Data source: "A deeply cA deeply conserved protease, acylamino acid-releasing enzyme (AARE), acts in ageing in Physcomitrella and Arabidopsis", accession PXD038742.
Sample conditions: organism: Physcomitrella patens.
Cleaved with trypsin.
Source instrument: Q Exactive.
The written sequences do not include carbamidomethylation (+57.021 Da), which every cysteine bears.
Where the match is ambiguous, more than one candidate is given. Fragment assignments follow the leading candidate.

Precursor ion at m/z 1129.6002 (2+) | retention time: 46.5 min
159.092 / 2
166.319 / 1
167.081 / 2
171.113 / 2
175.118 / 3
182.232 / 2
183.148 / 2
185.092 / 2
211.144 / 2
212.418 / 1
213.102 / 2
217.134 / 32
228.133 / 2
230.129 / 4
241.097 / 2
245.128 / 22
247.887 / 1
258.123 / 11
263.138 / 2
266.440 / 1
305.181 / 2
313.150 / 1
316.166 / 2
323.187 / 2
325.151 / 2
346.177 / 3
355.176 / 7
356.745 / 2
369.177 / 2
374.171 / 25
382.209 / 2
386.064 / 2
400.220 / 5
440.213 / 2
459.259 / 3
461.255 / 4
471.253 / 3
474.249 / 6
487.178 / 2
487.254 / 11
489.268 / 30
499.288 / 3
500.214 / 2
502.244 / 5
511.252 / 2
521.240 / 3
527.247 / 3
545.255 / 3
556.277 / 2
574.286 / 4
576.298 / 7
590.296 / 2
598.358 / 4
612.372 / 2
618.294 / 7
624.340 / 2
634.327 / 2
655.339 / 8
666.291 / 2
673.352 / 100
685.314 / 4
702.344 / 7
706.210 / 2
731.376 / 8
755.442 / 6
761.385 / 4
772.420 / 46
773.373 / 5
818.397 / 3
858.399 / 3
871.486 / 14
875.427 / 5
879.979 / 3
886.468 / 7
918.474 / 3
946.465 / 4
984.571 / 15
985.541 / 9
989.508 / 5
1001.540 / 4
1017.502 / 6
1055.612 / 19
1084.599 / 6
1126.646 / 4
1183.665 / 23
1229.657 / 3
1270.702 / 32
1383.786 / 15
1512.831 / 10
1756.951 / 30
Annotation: y3 +GTK = 305.181; y5 +PS = 489.268; y6 +S = 576.298; y7 +P = 673.352; y8 +V = 772.420; y9 +V = 871.486; y10 +L = 984.571; y11 +A = 1055.612; y12 +A = 1126.646; y13 +G = 1183.665; y14 +S = 1270.702; y15 +L = 1383.786; y16 +E = 1512.831; y18 +PF = 1756.951; b2 +WA = 258.123; b3 +P = 355.176; b4 +F = 502.244; y5-H2O = 471.253; y7-H2O = 655.339; a2 = 230.129; a4 = 474.249; internal PS-H2O = 167.081; internal PS = 185.092; internal PF-CO = 217.134; internal PF = 245.128; internal APF = 316.166; internal PSPS = 369.177; internal PFE = 374.171; internal PFEL = 487.254; internal FPFE = 521.240; internal PSPSGT = 527.247; internal PFELS = 574.286; internal PFPFE = 618.294; internal PFPFEL = 731.376; immonium W = 159.092
Match: WAPFPFELSGAALVVPSPSGTK
Match confidence: firm
Monoisotopic mass: 2257.1783 Da
Error: +3.3 ppm
Backbone bonds with an ion: 16 of 21
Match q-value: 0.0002
Protein match: Prolyl endopeptidase (LOC112289886, A0A2K1JRJ6)
Position in protein: 92-113